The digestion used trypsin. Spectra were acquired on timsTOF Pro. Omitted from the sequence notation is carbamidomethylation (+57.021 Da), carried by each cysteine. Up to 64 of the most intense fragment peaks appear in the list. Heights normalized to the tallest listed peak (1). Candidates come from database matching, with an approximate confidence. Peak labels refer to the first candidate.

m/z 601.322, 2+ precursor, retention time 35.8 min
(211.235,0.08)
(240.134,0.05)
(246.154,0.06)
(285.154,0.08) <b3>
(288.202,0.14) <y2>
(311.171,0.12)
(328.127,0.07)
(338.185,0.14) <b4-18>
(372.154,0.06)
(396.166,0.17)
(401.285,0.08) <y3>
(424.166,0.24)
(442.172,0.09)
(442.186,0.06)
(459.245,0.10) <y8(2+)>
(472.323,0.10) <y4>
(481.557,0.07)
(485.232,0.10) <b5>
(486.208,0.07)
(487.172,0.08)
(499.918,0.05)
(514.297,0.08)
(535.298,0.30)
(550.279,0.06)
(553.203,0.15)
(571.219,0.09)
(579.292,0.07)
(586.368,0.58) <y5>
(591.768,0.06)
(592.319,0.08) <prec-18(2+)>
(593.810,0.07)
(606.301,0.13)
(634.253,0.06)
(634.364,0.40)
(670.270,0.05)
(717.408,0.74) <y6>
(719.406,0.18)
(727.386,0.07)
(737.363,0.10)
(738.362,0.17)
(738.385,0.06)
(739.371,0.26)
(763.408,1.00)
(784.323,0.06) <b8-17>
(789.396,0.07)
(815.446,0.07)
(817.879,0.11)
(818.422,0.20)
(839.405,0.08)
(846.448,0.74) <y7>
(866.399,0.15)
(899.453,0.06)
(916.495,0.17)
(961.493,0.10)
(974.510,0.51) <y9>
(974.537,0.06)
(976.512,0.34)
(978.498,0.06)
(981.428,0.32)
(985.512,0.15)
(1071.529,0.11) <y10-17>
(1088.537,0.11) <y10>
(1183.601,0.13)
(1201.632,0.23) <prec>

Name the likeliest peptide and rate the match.
  LNGAEMNALLR [very high, 99%]

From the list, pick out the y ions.
y2, y3, y4, y5, y6, y7, y8, y9 and y10.